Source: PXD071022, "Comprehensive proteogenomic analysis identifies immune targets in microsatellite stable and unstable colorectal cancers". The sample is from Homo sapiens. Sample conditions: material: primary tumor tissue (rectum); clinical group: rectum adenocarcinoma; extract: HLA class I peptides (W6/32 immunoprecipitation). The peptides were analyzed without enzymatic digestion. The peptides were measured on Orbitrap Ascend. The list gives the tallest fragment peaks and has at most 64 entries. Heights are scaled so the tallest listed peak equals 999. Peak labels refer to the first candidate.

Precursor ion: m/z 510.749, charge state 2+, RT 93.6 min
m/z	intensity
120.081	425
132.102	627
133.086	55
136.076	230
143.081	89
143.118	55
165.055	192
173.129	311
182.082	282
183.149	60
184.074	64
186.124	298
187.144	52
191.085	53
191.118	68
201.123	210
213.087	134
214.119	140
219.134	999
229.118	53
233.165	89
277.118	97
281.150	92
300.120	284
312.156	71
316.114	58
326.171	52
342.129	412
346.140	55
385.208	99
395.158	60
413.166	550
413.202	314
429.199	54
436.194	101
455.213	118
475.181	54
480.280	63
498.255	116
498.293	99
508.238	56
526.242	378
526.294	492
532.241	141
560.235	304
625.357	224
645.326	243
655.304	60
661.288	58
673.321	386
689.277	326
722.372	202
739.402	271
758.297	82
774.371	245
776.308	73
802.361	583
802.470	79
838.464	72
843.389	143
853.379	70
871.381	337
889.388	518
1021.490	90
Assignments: 132.102 is y1; 219.134 is y2; 326.171 is b3; 455.213 is b4; 673.321 is b6; 802.361 is b7; 889.388 is b8; 201.123 is y2-H2O; 508.238 is b5-H2O; 655.304 is b6-H2O; 871.381 is b8-H2O; 183.149 is a2; 645.326 is a6; 774.371 is a7; 316.114 is int DEA; 342.129 is int PDE; 413.166 is int PDEA; 560.235 is int PDEAF; 689.277 is int PDEAFE; 120.081 is imm(F)
Best match: LPDEAFESL [0.98]
Mods: none | Formula: C46H69N9O17 | Theoretical neutral mass: 1019.4811 Da | Matched intensity: 52% | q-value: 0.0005 | Source protein: Podocan-like protein 1 (PODNL1, Q6PEZ8) | Location: 115-123 | Protein's organism: Homo sapiens | Precursor neutral mass: 1019.483 Da
Apparently also in the isolation window: PSDLLVNVY/2 at m/z 510.27, with 182.082 is y1; 281.150 is y2; 300.120 is b3; 413.202 is b4; 625.357 is b6; 739.402 is b7; 838.464 is b8